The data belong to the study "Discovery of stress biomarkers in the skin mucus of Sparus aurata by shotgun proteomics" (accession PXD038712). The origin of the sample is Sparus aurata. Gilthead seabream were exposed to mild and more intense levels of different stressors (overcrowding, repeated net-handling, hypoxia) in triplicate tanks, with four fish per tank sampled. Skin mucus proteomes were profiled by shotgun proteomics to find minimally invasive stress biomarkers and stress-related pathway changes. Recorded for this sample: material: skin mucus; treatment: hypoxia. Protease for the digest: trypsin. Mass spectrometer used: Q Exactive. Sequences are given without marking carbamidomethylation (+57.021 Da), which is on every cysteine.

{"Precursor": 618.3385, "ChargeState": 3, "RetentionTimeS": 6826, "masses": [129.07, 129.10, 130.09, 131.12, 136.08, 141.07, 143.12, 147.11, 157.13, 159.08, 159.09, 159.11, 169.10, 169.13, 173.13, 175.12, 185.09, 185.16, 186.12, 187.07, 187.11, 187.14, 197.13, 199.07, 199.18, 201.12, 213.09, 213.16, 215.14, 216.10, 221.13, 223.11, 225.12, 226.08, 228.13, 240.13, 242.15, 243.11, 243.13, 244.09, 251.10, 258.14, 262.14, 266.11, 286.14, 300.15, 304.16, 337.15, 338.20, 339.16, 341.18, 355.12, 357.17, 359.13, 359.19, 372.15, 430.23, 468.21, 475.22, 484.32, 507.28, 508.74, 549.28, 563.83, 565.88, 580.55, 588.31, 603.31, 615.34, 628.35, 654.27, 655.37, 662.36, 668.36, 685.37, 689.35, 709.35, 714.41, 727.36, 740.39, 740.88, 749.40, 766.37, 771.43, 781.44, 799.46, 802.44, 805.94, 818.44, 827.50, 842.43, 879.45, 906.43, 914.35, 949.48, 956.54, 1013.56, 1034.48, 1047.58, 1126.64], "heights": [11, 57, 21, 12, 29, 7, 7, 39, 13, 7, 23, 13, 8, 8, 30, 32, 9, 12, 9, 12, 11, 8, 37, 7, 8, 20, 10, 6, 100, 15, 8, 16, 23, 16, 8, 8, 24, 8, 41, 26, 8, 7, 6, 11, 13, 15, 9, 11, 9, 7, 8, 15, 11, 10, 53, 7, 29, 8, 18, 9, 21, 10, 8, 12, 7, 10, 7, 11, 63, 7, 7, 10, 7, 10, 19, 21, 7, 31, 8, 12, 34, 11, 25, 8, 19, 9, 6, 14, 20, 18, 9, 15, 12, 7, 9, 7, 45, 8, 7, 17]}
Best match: ELLQNELGELVGKAPDK
Posterior probability: 99%
PTMs: none | Elemental formula: C81H137N21O28 | Monoisotopic mass: 1851.9942 Da | Mass error: -0.3 ppm | Bonds covered: 14 of 16 | Taxon: Sparus aurata | Residues whose order the peaks leave open: E1-L2, G12-K13
Peak labels:
147.11	y1
262.14	y2
359.19	y3
430.23	y4
615.34	y6
714.41	y7
827.50	y8
956.54	y9
1013.56	y10
507.28	y10(2+)
1126.64	y11
563.83	y11(2+)
628.35	y12(2+)
685.37	y13(2+)
749.40	y14(2+)
805.94	y15(2+)
243.13	b2
727.36	b6
129.10	y1-H2O
130.09	y1-NH3
341.18	y3-H2O
740.39	y14-H2O(2+)
740.88	y14-NH3(2+)
225.12	b2-H2O
338.20	b3-H2O
709.35	b6-H2O
879.45	b8-H2O
215.14	a2
159.08	int(GE-CO)
169.10	int(AP)
185.09	int(PD-CO)
185.16	int(LV-CO)
186.12	int(GK)
187.07	int(GE)
213.09	int(PD)
213.16	int(LV)
216.10	int(NE-CO)
226.08	int(NE-H2O)
242.15	int(LQ)
243.11	int(QN)
244.09	int(NE)
300.15	int(ELG)
339.16	int(NEL-H2O)
357.17	int(NEL)
372.15	int(QNE)
Looks chimeric with: SLQDELNM[+15.9949]LR (2+), giving y1 175.12, b2 201.12, y4 549.28, y5 662.36, y7 906.43, y8 1034.48